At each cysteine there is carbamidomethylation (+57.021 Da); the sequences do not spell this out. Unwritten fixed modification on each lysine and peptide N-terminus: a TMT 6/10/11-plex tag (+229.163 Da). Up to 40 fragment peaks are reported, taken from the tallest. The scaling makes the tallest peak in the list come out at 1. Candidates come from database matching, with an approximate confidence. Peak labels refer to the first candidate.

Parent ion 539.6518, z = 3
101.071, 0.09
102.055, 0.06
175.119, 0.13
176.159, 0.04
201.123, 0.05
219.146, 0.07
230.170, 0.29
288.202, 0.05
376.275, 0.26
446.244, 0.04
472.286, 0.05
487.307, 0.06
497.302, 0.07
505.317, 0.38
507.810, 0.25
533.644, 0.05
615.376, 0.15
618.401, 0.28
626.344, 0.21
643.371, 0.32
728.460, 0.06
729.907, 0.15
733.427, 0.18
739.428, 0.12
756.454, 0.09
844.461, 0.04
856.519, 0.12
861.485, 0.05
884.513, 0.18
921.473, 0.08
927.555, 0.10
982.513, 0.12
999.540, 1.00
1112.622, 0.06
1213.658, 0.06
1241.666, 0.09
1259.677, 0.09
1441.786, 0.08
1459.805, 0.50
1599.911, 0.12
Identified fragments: 376.275 -> y1 +K, 505.317 -> y2 +E, 618.401 -> y3 +I, 733.427 -> y4 +D, 861.485 -> y5 +Q, 643.371 -> b3 +RQE, 756.454 -> b4 +L, 884.513 -> b5 +Q, 999.540 -> b6 +D, 1112.622 -> b7 +I, 1241.666 -> b8 +E, 487.307 -> y2-18, 844.461 -> y5-17, 1213.658 -> y8-18, 497.302 -> b2-17, 626.344 -> b3-17, 739.428 -> b4-17, 982.513 -> b6-17, 615.376 -> a3, 728.460 -> a4, 856.519 -> a5, 533.644 -> prec-18(3+), 101.071 -> Q immonium, 102.055 -> E immonium, 230.170 -> whole tag
Best hit: RQELQDIEK [0.99]
Mods: only the fixed ones
Monoisotopic mass: 1615.9299 Da
Explained intensity: 71%
Backbone bonds with an ion: 6 of 8
From protein: Eukaryotic translation initiation factor 3 subunit A (v1g190699, A7SK48)
Order not shown by the fragments: R1-E3

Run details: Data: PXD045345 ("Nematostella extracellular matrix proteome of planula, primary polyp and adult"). The sample material stems from Nematostella vectensis. Conditions of this sample: material: decellularized mesoglea (extracellular matrix). The digest was prepared with trypsin. Note that the instrument was Q Exactive.